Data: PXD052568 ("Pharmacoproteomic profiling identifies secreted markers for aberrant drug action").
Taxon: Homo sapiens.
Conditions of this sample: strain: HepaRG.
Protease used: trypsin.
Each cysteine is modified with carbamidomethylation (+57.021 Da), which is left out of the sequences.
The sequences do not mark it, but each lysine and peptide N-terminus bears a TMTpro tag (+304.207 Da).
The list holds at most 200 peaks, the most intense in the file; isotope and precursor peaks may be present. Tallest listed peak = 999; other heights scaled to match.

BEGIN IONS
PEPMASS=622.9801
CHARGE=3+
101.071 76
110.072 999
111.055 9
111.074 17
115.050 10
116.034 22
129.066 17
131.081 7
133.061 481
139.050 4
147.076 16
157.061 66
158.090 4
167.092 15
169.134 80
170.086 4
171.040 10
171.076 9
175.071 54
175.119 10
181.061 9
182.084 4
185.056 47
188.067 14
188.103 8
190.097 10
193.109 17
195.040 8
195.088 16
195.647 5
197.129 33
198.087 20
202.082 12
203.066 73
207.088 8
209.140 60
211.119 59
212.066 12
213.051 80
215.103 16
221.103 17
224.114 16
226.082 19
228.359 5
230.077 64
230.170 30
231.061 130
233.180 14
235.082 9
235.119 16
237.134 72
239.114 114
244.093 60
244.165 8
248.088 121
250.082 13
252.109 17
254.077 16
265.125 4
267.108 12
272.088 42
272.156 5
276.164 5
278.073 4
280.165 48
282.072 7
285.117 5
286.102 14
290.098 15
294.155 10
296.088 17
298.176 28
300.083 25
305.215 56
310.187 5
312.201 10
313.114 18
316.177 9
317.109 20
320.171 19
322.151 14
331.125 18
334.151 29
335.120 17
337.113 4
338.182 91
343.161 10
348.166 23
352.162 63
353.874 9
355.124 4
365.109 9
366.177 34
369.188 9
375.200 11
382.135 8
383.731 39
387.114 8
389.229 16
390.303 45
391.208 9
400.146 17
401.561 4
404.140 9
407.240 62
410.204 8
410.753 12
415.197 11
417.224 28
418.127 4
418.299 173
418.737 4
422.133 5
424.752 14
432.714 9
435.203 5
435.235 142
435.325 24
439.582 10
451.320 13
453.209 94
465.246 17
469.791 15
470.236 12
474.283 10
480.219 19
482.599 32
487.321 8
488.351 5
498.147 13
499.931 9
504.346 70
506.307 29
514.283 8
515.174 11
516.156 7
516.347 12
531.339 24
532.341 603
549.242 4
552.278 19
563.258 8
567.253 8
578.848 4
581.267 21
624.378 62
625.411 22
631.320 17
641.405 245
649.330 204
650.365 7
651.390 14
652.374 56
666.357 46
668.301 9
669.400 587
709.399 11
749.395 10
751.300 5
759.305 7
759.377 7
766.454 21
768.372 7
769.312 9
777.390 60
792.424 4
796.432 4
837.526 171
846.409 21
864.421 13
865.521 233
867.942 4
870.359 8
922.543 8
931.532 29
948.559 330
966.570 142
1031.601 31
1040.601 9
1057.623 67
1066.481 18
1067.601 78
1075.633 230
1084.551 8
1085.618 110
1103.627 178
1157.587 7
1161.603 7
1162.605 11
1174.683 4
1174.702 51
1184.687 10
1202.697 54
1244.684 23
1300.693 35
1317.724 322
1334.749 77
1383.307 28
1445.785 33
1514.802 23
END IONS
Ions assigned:
y(2)	248.088
y(3)	335.120
y(12)^2+	668.301
b(1)	418.299
b(2)	532.341
b(3)	669.400
b(4)	766.454
b(4)^2+	383.731
b(5)	865.521
b(6)	966.570
b(7)	1103.627
b(8)	1202.697
b(9)	1317.724
b(10)	1445.785
b(13)^2+	867.942
y(1)-H2O	115.050
y(1)-NH3	116.034
y(2)-H2O	230.077
y(2)-NH3	231.061
y(3)-H2O	317.109
y(4)-H2O	404.140
b(3)-H2O	651.390
b(3)-NH3	652.374
b(5)-NH3^2+	424.752
b(6)-H2O	948.559
b(7)-H2O	1085.618
b(8)-H2O	1184.687
b(9)-NH3	1300.693
b(9)-H2O^2+	650.365
b(11)-H2O	1514.802
a(1)	390.303
a(2)	504.346
a(3)	641.405
a(5)	837.526
a(7)	1075.633
a(8)	1174.702
int. SS-CO	147.076
int. SS-H2O	157.061
int. PV-CO	169.134
int. SS	175.071
int. SD-H2O	185.056
int. PV	197.129
int. SD	203.066
int. HV-CO	209.140
int. TH-CO	211.119
int. VD	215.103
int. TH-H2O	221.103
int. NH-CO	224.114
int. HP	235.119
int. HV	237.134
int. TH	239.114
int. DQ	244.093
int. NH	252.109
int. SSD-H2O	272.088
int. PVT-H2O	280.165
int. SSD	290.098
int. PVT	298.176
int. DQS-H2O	313.114
int. VTH-H2O	320.171
int. DQS	331.125
int. VTH	338.182
int. VDQ	343.161
int. HVD	352.162
int. HPVT	435.235
int. THVD	453.209
int. HVDQ	480.219
int. PVTHVD	649.330
imm Q	101.071
imm H	110.072
intact tag	305.215
imm H M+1	111.074
Suggested sequence: LNHPVTHVDQSSDN
Confidence: very strong, 99%
Could also be: -
Modified residues: only the fixed ones
Chemical formula: C72[13C]7H124N22[15N]2O28
Calculated mass: 1865.9192 Da
Precursor error: -0.4 ppm
Bonds covered: 13 of 13
Protein: Amine oxidase [flavin-containing] A (MAOA, P21397)
Protein positions: 240-253
Measured neutral mass: 1865.918 Da
Order not fixed by the main ion series: none